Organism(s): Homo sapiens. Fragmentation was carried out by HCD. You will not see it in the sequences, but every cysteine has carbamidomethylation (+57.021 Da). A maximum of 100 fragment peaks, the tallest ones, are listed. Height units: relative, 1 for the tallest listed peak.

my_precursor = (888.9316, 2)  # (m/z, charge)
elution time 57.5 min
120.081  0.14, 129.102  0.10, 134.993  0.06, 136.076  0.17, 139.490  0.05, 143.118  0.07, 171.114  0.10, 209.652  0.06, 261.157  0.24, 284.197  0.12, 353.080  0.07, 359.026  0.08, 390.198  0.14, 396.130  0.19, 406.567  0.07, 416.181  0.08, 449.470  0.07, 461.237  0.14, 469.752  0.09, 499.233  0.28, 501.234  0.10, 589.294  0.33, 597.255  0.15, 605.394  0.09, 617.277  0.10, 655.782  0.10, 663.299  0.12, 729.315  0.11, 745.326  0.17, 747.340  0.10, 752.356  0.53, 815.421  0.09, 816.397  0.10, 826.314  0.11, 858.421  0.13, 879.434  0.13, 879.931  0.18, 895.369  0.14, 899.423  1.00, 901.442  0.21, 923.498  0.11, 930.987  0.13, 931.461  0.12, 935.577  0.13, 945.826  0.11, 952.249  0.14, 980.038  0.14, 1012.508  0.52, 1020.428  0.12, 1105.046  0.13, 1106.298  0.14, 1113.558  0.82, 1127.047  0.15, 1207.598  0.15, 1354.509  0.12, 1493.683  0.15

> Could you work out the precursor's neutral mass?
By the relation M = (m/z − 1.00728) × 2, M is 1775.849 Da.

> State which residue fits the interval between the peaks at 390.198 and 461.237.
For a gap of 71.039, the match is alanine (A), with residue mass 71.037.

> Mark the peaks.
{"y3 +GGK": 261.157, "y4 +E": 390.198, "y5 +A": 461.237, "y6 +Q": 589.294, "y7 +Y": 752.356, "y8 +F": 899.423, "y9 +I": 1012.508, "y10 +T": 1113.558, "y1-H2O": 129.102, "precursor-H2O 2+": 879.931, "immonium F": 120.081, "immonium Y": 136.076}

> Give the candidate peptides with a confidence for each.
IICNYTIFYQAEGGK (99%)

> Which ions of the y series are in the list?
y3, y4, y5, y6, y7, y8, y9 and y10.

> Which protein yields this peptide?
Interleukin-31 receptor subunit alpha (IL31RA, Q8NI17), residues 452 to 466.